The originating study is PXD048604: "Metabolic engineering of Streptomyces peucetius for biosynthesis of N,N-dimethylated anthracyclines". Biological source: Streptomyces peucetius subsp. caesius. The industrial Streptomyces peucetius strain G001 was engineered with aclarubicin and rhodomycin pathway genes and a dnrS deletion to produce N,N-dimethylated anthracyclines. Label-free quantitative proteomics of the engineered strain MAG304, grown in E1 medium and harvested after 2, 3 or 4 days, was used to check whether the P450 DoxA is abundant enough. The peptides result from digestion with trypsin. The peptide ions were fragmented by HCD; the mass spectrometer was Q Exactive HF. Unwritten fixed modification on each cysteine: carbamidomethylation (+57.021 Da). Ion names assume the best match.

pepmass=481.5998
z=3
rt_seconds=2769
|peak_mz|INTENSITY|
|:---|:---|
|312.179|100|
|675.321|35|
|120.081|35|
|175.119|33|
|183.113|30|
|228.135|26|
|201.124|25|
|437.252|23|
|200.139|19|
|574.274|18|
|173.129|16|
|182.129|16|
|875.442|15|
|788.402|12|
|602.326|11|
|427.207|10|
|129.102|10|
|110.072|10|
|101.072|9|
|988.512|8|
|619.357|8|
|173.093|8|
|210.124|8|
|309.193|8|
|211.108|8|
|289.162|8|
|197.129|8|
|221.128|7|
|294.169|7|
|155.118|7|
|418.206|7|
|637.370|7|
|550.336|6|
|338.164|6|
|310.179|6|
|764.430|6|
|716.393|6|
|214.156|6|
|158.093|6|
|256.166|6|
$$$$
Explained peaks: y1 +R at 175.119 | y2 +H at 312.179 | y3 +D at 427.207 | y4 +F at 574.274 | y5 +T at 675.321 | y5++ at 338.164 | y6 +L at 788.402 | y7 +S at 875.442 | y8 +L at 988.512 | b2 +QV at 228.135 | y1-NH3 at 158.093 | y2-H2O at 294.169 | b2-H2O at 210.124 | b2-NH3 at 211.108 | b3-H2O at 309.193 | b3-NH3 at 310.179 | b4-H2O at 437.252 | b5-H2O at 550.336 | b6-H2O at 637.370 | a1 at 101.072 | a2 at 200.139 | int(LS-CO) at 173.129 | int(LS-H2O) at 183.113 | int(LS) at 201.124 | Imm-H at 110.072 | Imm-F at 120.081
Peptide call: QVVQLSLTFDHR (prob. 99%)
Calculated mass: 1441.7678 Da
Matched intensity: 81%
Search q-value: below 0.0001
Protein's organism: Streptomyces peucetius
Observed mass: 1441.778 Da